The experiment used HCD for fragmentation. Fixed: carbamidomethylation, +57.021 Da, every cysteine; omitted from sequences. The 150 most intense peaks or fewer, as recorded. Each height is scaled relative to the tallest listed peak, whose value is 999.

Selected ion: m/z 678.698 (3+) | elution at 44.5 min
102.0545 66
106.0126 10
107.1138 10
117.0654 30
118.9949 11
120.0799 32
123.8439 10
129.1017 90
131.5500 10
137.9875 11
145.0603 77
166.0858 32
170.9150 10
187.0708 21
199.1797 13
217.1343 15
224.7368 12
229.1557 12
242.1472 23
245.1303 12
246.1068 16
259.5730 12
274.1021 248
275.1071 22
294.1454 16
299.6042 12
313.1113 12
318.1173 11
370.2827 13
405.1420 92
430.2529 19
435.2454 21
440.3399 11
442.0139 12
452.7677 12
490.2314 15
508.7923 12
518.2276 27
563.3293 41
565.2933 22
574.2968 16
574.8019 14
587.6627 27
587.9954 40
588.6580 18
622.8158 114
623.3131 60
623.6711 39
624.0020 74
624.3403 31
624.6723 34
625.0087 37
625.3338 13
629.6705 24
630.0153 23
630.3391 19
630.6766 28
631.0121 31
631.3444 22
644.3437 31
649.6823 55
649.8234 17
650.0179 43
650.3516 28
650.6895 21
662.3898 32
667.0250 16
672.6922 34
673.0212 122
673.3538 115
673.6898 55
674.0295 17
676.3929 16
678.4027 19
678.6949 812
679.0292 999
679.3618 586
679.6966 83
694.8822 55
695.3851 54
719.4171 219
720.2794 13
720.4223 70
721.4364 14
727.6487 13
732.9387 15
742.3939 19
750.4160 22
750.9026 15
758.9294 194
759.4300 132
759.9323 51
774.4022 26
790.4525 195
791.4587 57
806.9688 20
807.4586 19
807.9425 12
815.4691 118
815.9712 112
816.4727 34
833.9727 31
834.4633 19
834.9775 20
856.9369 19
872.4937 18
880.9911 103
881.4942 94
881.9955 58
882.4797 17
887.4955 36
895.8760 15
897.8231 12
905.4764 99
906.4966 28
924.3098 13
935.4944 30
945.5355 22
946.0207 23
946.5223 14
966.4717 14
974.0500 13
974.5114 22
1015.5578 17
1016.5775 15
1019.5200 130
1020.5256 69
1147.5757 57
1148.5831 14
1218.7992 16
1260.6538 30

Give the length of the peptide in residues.
The peptide has 18 residues.

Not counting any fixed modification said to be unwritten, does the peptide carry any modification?
None.

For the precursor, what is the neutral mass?
Subtract 1.00728 from the m/z and multiply the result by 3: 2033.072 Da.

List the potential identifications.
SGEMIKKIQNDAGVRIQF
Assignment confidence: very high

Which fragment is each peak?
102.05 is imm(E), 117.07 is a2, 120.08 is imm(F), 145.06 is b2, 166.09 is y1, 187.07 is int(GE), 217.13 is int(MI-CO), 242.15 is int(IQ), 245.13 is int(MI), 246.11 is a3, 274.10 is b3, 275.11 is b3 iso1, 294.15 is y2, 405.14 is b4, 435.25 is b8-H2O 2+, 490.23 is a5, 518.23 is b5, 563.33 is y4, 565.29 is y10-H2O 2+, 574.30 is y10 2+, 574.80 is y10 2+ iso1, 587.66 is y15 3+, 588.00 is y15 3+ iso1, 622.82 is b11 2+, 623.31 is b11 2+ iso1, 630.68 is y16 3+, 631.01 is y16 3+ iso1, 631.34 is y16 3+ iso2, 649.68 is y17 3+, 649.82 is b12-NH3 2+, 650.02 is y17 3+ iso1, 650.35 is y17 3+ iso2, 650.69 is y17 3+ iso3, 662.39 is y5, 672.69 is precursor-H2O 3+, 673.02 is precursor-NH3 3+, 673.35 is precursor-NH3 3+ iso1, 673.69 is precursor-NH3 3+ iso2, 674.03 is precursor-NH3 3+ iso3, 678.69 is precursor 3+, 679.03 is precursor 3+ iso1, 679.36 is precursor 3+ iso2, 679.70 is precursor 3+ iso3, 694.88 is y12 2+, 695.39 is y12 2+ iso1, 719.42 is y6, 720.42 is y6 iso1, 750.42 is y13-NH3 2+, 758.93 is y13 2+, 759.43 is y13 2+ iso1, 759.93 is y13 2+ iso2, 790.45 is y7, 791.46 is y7 iso1, 806.97 is y14-NH3 2+, 815.47 is y14 2+, 815.97 is y14 2+ iso1, 816.47 is y14 2+ iso2, 880.99 is y15 2+, 881.49 is y15 2+ iso1, 882.00 is y15 2+ iso2, 887.50 is b8, 905.48 is y8, 1015.56 is b9, 1019.52 is y9, 1020.53 is y9 iso1, 1147.58 is y10, 1148.58 is y10 iso1, 1260.65 is y11